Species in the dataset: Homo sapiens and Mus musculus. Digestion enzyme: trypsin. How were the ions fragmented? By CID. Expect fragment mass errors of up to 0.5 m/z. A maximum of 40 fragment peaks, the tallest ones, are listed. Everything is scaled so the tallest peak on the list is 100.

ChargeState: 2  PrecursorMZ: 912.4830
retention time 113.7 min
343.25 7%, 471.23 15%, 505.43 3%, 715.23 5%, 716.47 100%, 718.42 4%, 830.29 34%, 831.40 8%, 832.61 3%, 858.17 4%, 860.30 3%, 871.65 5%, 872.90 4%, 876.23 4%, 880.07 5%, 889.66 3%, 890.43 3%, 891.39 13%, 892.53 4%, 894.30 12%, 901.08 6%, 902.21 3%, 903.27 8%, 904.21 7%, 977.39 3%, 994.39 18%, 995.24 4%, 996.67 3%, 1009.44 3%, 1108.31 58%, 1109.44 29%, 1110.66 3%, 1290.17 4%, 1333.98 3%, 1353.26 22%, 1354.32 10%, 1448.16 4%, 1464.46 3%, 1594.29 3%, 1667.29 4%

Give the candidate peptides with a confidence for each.
[+229.1629]-LQPFDYDPNEK[+229.1629], 99%

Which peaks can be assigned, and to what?
mz,ion
716.47,y4
1108.31,b7
830.29,b5
1353.26,y9
994.39,y6
471.23,b2
1354.32,y9 isotope
343.25,b1
715.23,b4
995.24,y6 isotope
977.39,y6-NH3
1464.46,y10-NH3
505.43,y2

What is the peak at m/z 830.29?
The peak at m/z 830.29 is assigned to b5, which represents the first 5 residues (LQPFD), charge 1+.